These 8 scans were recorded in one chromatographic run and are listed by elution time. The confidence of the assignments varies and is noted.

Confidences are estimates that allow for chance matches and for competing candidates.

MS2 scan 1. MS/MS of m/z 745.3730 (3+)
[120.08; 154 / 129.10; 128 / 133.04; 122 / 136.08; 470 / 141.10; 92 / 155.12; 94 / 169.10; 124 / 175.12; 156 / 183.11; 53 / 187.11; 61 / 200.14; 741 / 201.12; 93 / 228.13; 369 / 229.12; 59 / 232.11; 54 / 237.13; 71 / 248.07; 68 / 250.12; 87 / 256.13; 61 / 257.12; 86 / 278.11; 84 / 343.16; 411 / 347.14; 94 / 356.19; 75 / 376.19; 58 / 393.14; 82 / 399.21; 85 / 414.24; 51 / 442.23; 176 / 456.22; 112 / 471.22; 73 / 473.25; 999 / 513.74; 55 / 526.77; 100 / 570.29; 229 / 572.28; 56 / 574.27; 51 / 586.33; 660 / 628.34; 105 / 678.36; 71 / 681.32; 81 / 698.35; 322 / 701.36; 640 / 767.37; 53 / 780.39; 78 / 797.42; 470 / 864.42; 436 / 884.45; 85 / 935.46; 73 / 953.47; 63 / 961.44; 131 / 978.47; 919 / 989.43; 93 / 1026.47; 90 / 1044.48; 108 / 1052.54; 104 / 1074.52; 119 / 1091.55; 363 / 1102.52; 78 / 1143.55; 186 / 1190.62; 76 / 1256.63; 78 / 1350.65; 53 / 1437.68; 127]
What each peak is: 175.12 [y1], 376.19 [y3], 473.25 [y4], 237.13 [y4++], 586.33 [y5], 701.36 [y6], 864.42 [y7], 978.47 [y8], 1091.55 [y9], 1190.62 [y10], 1350.65 [y11], 1437.68 [y12], 228.13 [b2], 343.16 [b3], 442.23 [b4], 570.29 [b5], 698.35 [b6], 797.42 [b7], 884.45 [b8], 1044.48 [b9], 1143.55 [b10], 1256.63 [b11], 456.22 [y4-NH3], 961.44 [y8-NH3], 1074.52 [y9-NH3], 681.32 [b6-NH3], 780.39 [b7-NH3], 1026.47 [b9-H2O], 200.14 [a2], 414.24 [a4], 169.10 [int(VS-H2O)], 187.11 [int(VS)], 201.12 [int(ID-CO)], 229.12 [int(ID)], 248.07 [int(SC[Carbamidomethyl])], 250.12 [int(NY-CO)], 257.12 [int(QQ)], 278.11 [int(NY)], 347.14 [int(VSC[Carbamidomethyl])], 356.19 [int(VQQ)], 393.14 [int(NYD)], 471.22 [int(DVQQ)], 133.04 [imm C(cam)], 136.08 [imm Y]
Peptide call: [Carbamidomethyl]-GIDVQQVSC[Carbamidomethyl]VINYDLPSNR - very weak, 35%

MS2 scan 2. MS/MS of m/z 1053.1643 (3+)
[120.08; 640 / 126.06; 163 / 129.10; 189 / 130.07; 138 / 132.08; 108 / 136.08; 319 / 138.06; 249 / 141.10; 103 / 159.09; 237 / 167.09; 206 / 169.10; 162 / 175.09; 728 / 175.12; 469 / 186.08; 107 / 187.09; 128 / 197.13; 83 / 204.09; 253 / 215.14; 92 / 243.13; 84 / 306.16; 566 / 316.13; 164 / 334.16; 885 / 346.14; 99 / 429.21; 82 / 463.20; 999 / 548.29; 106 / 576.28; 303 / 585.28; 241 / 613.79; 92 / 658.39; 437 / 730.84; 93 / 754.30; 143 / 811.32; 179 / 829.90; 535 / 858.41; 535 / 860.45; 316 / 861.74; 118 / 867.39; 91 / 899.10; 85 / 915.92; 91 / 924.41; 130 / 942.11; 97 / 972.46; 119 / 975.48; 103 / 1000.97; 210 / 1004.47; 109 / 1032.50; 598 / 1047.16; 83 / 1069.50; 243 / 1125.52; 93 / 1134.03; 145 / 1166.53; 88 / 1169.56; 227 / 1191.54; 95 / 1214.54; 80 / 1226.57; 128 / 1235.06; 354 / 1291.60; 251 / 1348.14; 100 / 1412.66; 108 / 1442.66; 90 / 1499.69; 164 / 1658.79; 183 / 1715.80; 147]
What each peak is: 175.12 [y1], 658.39 [y5], 860.45 [y7], 975.48 [y8], 1032.50 [y9], 1169.56 [y10], 585.28 [y10++], 730.84 [y13++], 1658.79 [y15], 829.90 [y15++], 915.92 [y16++], 972.46 [y17++], 1000.97 [y18++], 1069.50 [y19++], 1134.03 [y20++], 1191.54 [y21++], 1235.06 [y22++], 1291.60 [y23++], 1348.14 [y24++], 899.10 [y24+++], 1412.66 [y25++], 942.11 [y25+++], 334.16 [b2], 463.20 [b3], 576.28 [b4], 1214.54 [b10], 1499.69 [b12], 306.16 [a2], 548.29 [a4], 1047.16 [parent-H2O+++], 215.14 [int(EI-CO)], 243.13 [int(EI)], 316.13 [int(WE)], 429.21 [int(WEI)], 120.08 [imm F], 136.08 [imm Y], 159.09 [imm W]
Peptide call: FWEIISDEHGID[Carbamidomethyl]PTGAYHGDSDLQLER - weak, 55% or FWEIISDEHGIDPTGAYH[Carbamidomethyl]GDSDLQLER - very weak, 15%

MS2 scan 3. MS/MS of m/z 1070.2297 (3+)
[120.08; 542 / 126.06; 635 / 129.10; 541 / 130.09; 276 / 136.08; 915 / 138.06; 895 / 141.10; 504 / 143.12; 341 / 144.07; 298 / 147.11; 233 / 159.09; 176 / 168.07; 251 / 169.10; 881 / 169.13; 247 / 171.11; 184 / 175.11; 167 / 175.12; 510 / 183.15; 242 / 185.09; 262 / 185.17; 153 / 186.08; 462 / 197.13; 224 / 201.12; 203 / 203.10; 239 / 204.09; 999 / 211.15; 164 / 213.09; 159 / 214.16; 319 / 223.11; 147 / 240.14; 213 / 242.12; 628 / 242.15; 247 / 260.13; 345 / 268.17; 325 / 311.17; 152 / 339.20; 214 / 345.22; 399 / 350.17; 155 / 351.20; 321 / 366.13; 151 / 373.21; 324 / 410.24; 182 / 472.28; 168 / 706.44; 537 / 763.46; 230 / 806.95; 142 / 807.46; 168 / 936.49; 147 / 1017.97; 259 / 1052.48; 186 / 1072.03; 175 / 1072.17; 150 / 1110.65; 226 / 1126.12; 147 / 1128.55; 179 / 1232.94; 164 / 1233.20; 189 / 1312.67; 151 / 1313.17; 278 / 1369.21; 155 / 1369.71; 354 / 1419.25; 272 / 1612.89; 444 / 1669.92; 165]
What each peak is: 175.12 [y1], 706.44 [y6], 1110.65 [y10], 1612.89 [y14], 806.95 [y14++], 1312.67 [y24++], 1369.21 [y25++], 203.10 [b2], 260.13 [b3], 373.21 [b4], 472.28 [b5], 185.09 [b2-H2O], 242.12 [b3-H2O], 175.11 [a2], 345.22 [a4], 136.08 [imm Y], 807.46 [y14++ isotope], 1313.17 [y24++ isotope], 1369.71 [y25++ isotope]
Peptide call: TTGIVLDSGDGVSH[Carbamidomethyl]TVPIYEGYALPHAILR - very weak, 30% or TTGIVLDSGD[Carbamidomethyl]GVSHTVPIYEGYALPHAILR - very weak, 5% or TTGIVLD[Carbamidomethyl]SGDGVSHTVPIYEGYALPHAILR - very weak, 5%

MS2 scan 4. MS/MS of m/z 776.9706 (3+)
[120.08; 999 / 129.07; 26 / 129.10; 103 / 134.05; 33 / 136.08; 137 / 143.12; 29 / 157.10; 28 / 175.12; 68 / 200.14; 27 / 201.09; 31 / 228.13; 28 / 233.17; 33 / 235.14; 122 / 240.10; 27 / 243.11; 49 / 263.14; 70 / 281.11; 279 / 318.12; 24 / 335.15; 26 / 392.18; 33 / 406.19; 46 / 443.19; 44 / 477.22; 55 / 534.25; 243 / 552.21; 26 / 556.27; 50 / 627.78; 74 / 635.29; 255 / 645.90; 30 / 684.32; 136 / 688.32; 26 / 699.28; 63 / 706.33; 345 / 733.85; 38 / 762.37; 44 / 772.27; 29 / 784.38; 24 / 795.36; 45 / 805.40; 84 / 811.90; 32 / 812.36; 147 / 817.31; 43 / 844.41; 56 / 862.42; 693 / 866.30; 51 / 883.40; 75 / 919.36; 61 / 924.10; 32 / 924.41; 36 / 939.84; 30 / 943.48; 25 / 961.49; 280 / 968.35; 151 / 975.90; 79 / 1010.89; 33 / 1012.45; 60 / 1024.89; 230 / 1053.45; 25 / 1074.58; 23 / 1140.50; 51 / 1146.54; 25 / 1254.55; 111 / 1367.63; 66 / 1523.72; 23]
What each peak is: 134.05 [y1], 281.11 [y2], 772.27 [b12++], 866.30 [b14++], 939.84 [b15++], 968.35 [b16++], 1024.89 [b17++], 817.31 [b14-H3PO4++], 919.36 [b16-H3PO4++], 975.90 [b17-H3PO4++], 120.08 [imm F]
Peptide call: KEEKEEEES[Phospho]DDDMGFGLFD - moderate, 80%

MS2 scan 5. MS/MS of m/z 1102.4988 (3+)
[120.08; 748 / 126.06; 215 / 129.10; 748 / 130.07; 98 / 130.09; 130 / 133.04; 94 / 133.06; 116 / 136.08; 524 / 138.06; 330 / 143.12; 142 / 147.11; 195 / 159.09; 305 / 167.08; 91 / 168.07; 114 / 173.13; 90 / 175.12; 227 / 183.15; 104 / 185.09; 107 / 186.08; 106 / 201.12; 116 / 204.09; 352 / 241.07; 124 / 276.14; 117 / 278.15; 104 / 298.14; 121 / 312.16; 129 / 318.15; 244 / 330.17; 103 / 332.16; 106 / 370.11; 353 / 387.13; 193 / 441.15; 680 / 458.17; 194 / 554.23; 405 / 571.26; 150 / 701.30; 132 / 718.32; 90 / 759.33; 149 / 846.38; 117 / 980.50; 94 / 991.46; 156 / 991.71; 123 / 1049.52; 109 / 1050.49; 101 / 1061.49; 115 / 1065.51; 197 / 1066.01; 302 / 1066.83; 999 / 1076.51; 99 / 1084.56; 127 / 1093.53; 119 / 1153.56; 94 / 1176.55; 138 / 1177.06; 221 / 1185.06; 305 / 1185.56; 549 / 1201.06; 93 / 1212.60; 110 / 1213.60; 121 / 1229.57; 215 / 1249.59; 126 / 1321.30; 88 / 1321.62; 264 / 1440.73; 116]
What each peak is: 147.11 [y1], 278.15 [y2], 387.13 [b3], 458.17 [b4], 571.26 [b5], 718.32 [b6], 846.38 [b7], 129.10 [y1-H2O], 130.09 [y1-NH3], 133.04 [a1], 298.14 [int(PEA)], 332.16 [int(PSF)], 120.08 [imm F], 136.08 [imm Y], 159.09 [imm W]
Peptide call: C[Carbamidomethyl]PEALFQPSFWGMEAC[Carbamidomethyl]GIHETTYNSIMK isolated at M+1 - moderate, 75% or C[Carbamidomethyl]PEALFQPSFWGMEAC[Carbamidomethyl]GIHETTYN[Deamidated]SIMK - very weak, 15%
Protein match: Actin-4 (S5M0T7)

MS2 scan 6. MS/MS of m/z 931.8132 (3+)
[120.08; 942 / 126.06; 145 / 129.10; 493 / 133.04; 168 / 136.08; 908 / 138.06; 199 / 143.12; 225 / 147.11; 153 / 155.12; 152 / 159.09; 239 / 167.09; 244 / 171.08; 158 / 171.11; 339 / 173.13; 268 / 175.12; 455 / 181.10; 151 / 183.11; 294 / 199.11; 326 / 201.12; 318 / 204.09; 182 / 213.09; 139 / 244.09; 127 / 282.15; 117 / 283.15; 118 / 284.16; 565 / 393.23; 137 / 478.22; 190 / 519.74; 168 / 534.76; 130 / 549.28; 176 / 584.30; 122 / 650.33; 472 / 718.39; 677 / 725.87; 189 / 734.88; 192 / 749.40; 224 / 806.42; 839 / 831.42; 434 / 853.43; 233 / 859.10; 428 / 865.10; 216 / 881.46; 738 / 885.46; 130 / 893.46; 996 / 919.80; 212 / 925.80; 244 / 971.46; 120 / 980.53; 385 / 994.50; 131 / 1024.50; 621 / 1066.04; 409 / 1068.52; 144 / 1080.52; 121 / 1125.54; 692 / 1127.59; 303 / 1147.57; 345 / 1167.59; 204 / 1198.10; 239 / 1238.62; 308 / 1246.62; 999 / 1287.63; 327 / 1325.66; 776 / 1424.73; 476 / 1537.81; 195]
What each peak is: 175.12 [y1], 549.28 [y4], 650.33 [y5], 749.40 [y6], 806.42 [y7], 893.46 [y8], 1024.50 [y9], 1125.54 [y10], 1238.62 [y11], 1325.66 [y12], 1424.73 [y13], 1537.81 [y14], 1066.04 [y19++], 1147.57 [y20++], 1198.10 [y21++], 1246.62 [y22++], 831.42 [y22+++], 865.10 [y23+++], 201.12 [b2], 734.88 [b13++], 885.46 [b16++], 994.50 [b18++], 183.11 [b2-H2O], 284.16 [b3-H2O], 725.87 [b13-H2O++], 173.13 [a2], 925.80 [parent-H2O+++], 171.11 [int(TP-CO)], 181.10 [int(TP-H2O)], 199.11 [int(TP)], 133.04 [imm C(cam)], 136.08 [imm Y]
Peptide call: LSTPTYGDLNH[Carbamidomethyl]LVSLTMSGVTTC[Carbamidomethyl]LR - weak, 60% or LSTPTYGD[Carbamidomethyl]LNHLVSLTMSGVTTC[Carbamidomethyl]LR - very weak, 10%

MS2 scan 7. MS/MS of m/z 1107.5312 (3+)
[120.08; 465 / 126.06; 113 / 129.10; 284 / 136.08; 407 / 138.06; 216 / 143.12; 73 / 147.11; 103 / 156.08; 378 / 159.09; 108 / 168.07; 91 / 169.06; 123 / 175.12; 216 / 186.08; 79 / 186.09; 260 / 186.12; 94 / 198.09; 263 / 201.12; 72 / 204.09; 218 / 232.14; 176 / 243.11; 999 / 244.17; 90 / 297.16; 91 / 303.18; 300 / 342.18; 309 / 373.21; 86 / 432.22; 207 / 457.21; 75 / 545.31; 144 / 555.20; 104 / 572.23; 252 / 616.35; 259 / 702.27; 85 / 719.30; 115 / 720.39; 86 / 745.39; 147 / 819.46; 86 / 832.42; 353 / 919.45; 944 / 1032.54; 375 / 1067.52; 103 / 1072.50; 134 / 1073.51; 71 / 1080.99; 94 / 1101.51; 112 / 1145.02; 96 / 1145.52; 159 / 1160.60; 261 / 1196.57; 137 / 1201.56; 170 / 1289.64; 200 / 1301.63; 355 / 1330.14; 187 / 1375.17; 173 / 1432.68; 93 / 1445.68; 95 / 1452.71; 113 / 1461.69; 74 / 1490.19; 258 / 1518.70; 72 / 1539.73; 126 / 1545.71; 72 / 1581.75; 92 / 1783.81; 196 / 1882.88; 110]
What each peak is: 175.12 [y1], 232.14 [y2], 303.18 [y3], 432.22 [y4], 545.31 [y5], 616.35 [y6], 745.39 [y7], 832.42 [y8], 919.45 [y9], 1032.54 [y10], 1160.60 [y11], 1289.64 [y12], 1452.71 [y13], 1581.75 [y14], 1783.81 [y16], 1882.88 [y17], 1196.57 [y21++], 1301.63 [y23++], 1375.17 [y24++], 1432.68 [y25++], 1490.19 [y26++], 1539.73 [y27++], 243.11 [b2], 342.18 [b3], 457.21 [b4], 572.23 [b5], 719.30 [b6], 1080.99 [b18++], 1145.02 [b19++], 1201.56 [b20++], 555.20 [b5-NH3], 702.27 [b6-NH3], 1101.51 [parent-H2O+++], 201.12 [int(LS)], 720.39 [int(PLC[Carbamidomethyl]VHL)], 120.08 [imm F], 136.08 [imm Y], 1145.52 [b19++ isotope]
Peptide call: [Carbamidomethyl]-ANVDDFPLC[Carbamidomethyl]VHLVSDEYEQLSSEALEAGR - weak, 45%

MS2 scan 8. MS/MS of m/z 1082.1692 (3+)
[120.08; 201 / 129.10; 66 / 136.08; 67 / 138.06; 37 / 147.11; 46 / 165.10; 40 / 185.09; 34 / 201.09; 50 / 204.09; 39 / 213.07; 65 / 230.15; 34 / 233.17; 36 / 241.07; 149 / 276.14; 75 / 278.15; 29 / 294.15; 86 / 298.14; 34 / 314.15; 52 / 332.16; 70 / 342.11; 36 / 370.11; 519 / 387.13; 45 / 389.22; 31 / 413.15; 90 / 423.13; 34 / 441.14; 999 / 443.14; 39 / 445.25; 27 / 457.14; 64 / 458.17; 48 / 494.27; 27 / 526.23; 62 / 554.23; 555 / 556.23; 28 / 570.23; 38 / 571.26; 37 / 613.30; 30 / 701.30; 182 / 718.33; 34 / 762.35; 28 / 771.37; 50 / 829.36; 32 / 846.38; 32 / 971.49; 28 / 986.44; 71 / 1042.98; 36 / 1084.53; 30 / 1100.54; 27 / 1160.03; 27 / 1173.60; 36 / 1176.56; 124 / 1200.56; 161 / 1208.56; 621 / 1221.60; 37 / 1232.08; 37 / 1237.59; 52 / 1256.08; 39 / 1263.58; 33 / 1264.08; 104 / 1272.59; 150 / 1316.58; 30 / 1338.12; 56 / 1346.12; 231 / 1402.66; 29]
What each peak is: 147.11 [y1], 294.15 [y2], 494.27 [y4], 771.37 [y6], 971.49 [y8], 1100.54 [y9], 1237.59 [y10], 986.44 [y17++], 1042.98 [y18++], 1160.03 [y20++], 1208.56 [y21++], 1272.59 [y22++], 1346.12 [y23++], 1402.66 [y24++], 241.07 [b2], 370.11 [b3], 441.14 [b4], 554.23 [b5], 701.30 [b6], 829.36 [b7], 129.10 [y1-H2O], 230.15 [y2-CH4SO], 1173.60 [y10-CH4SO], 1176.56 [y21-CH4SO++], 1263.58 [y22-H2O++], 1264.08 [y22-NH3++], 423.13 [b4-H2O], 213.07 [a2], 342.11 [a3], 413.15 [a4], 526.23 [a5], 185.09 [int(PS)], 201.09 [int(EA)], 276.14 [int(FQ)], 298.14 [int(PEA)], 314.15 [int(PSF-H2O)], 332.16 [int(PSF)], 389.22 [int(LFQ)], 445.25 [int(PSFL)], 120.08 [imm F], 136.08 [imm Y]
Peptide call: C[Pyro-carbamidomethyl]PEALFQPSFLGMESC[Carbamidomethyl]GIHETVYNSIM[Oxidation]K - moderate, 75%

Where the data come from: The sample analysed here came from Bombyx mori. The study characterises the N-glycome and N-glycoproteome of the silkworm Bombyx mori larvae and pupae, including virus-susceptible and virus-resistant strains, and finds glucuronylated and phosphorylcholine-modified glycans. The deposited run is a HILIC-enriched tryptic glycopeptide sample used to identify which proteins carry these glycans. Recorded for this sample: extract: HILIC glycopeptide enrichment, trypsin in-solution digest. Proteins were subjected to digestion with trypsin. The measurements used Q Exactive HF as the mass spectrometer and HCD for fragmentation.